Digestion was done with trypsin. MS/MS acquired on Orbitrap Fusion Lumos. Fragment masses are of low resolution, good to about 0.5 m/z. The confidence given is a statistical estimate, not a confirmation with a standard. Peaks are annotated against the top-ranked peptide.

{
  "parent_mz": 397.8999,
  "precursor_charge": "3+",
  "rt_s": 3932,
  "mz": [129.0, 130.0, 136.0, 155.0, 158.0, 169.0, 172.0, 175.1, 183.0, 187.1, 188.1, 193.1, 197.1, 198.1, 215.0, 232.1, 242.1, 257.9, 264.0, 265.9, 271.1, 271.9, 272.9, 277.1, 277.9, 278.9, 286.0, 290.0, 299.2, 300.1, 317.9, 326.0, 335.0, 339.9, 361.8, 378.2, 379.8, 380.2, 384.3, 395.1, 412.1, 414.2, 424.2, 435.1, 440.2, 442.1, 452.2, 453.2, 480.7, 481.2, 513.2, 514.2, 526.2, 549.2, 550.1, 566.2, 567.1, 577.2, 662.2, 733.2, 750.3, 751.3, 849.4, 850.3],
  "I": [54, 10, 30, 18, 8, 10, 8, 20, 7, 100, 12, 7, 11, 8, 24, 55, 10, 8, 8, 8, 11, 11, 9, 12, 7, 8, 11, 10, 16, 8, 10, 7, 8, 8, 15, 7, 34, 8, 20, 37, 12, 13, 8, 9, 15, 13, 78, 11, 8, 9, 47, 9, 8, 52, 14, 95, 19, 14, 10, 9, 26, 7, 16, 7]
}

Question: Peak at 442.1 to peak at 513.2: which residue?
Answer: Taking the difference yields 71.1, in agreement with alanine (A), residue mass 71.0.

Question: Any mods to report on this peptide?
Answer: Negative.

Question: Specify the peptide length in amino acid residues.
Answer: Peptide length = 11 residues.

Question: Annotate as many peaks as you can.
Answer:
  136.0 imm. Y
  158.0 y1-NH3
  172.0 b3++
  175.1 y1
  187.1 a2
  215.0 b2
  232.1 y2
  361.8 b7-H2O++
  378.2 y3-NH3
  395.1 y3
  414.2 a4
  424.2 b4-H2O
  435.1 y4-NH3
  442.1 b4
  452.2 y4
  453.2 y4 M+1
  513.2 b5
  514.2 b5 M+1
  566.2 y5
  567.1 y5 M+1
  662.2 y6-NH3
  750.3 y7
  751.3 y7 M+1
  849.4 y8
  850.3 y8 M+1

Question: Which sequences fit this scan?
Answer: TIKVAINGYGR - secure, 99%

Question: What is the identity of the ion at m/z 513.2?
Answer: What appears at m/z 513.2 is b5, namely the first 5 residues (TIKVA), charge 1+.